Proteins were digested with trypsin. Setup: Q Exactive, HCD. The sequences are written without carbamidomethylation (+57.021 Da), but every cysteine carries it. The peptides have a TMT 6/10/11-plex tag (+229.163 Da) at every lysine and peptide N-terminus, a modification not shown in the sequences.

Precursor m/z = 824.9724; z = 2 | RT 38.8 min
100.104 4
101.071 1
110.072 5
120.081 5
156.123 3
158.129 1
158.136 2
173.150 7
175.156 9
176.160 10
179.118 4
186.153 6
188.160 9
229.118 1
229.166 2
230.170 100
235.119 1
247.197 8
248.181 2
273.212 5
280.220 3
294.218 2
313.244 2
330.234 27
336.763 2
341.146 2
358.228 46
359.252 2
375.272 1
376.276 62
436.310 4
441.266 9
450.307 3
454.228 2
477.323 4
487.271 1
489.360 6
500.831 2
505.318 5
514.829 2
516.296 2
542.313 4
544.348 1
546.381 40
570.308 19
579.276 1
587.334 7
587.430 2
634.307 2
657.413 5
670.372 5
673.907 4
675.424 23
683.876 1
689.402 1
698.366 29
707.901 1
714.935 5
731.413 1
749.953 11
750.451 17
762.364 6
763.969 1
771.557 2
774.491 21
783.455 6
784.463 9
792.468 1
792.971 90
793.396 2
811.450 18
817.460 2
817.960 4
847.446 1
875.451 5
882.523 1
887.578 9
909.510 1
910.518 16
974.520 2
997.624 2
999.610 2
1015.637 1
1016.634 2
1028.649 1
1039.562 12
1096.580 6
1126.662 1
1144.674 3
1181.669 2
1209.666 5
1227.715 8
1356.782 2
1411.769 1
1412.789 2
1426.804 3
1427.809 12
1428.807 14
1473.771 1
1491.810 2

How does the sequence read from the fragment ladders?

Given a precursor m/z of 824.9724 and a charge of 2+, the neutral mass equals 1647.930 Da.

Reading the y ions from the C-terminus, with water plus a proton (19.018) as the start:
y1 376.276: +357.258 = K(+229.16)
y2 489.360: +113.084 = L/I
y3 546.381: +57.021 = G
y4 675.424: +129.043 = E
y5 774.491: +99.067 = V
y6 887.578: +113.087 = L/I
y7 1015.637: +128.059 = Q
y8 1144.674: +129.037 = E
Mass difference, last y ion to MH+: 504.26 = a gap that fits M(+15.99) + Q, after taking off the terminal +229.16 (order open)

The b ladder begins at 1.007 (a proton) and is read from the N-terminus:
b1 358.228: +357.221 = Q with the terminal +229.16
b3 634.307: +276.079 = a gap that fits E + M(+15.99) (order open)
b4 762.364: +128.057 = Q
b5 875.451: +113.087 = L/I
b6 974.520: +99.069 = V

Between the cleavages of b 358.228 and y 1144.674, by the precursor mass: 147.04 = M(+15.99)

Sequence matched: QM(+15.99)EQIVEGIK (theoretical mass 1647.927 Da). The ladders do not distinguish L from I.

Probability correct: 0.99
Fragment assignments: 376.276 [y1], 489.360 [y2], 546.381 [y3], 675.424 [y4], 774.491 [y5], 887.578 [y6], 1015.637 [y7], 1144.674 [y8], 358.228 [b1], 634.307 [b3], 762.364 [b4], 875.451 [b5], 974.520 [b6], 359.252 [y1-NH3], 657.413 [y4-H2O], 997.624 [y7-H2O], 1126.662 [y8-H2O], 1227.715 [y9-CH4SO], 441.266 [b2-CH4SO], 570.308 [b3-CH4SO], 698.366 [b4-CH4SO], 811.450 [b5-CH4SO], 910.518 [b6-CH4SO], 1039.562 [b7-CH4SO], 1096.580 [b8-CH4SO], 1209.666 [b9-CH4SO], 330.234 [a1], 792.971 [parent-CH4SO²⁺], 101.071 [imm Q], 230.170 [whole tag]